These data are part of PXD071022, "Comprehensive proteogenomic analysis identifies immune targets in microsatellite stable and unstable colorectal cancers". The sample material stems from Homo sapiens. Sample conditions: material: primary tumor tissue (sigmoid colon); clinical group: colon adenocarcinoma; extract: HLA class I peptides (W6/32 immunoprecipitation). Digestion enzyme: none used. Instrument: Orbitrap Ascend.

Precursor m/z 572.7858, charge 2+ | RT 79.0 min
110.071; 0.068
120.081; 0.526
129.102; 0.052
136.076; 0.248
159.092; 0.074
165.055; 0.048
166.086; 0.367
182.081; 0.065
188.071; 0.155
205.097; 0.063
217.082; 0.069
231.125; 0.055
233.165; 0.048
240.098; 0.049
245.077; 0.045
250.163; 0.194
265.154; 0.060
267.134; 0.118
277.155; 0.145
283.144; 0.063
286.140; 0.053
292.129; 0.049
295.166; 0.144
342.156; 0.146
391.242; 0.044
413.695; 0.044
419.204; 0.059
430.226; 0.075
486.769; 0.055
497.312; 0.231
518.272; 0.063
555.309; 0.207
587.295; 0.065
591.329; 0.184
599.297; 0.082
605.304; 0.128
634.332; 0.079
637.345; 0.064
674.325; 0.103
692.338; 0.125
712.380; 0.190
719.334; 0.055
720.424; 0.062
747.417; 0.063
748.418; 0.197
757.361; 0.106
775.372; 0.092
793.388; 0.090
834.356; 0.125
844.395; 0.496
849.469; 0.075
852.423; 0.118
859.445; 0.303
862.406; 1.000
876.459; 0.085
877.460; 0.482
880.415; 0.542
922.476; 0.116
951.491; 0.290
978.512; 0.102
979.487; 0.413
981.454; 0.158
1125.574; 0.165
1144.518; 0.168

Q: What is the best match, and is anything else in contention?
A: {"RFDVSSTSVF": 0.99}

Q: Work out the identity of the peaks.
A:
166.086: y1
265.154: y2
419.204: b3
518.272: b4
605.304: b5
692.338: b6
793.388: b7
880.415: b8
979.487: b9
587.295: b5-H2O
674.325: b6-H2O
775.372: b7-H2O
862.406: b8-H2O
852.423: a8
951.491: a9
120.081: Imm-F

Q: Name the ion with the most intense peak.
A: m/z: 862.406 | Ion: b8-H2O | Description: the first 8 residues (RFDVSSTS), charge 1+ after loss of water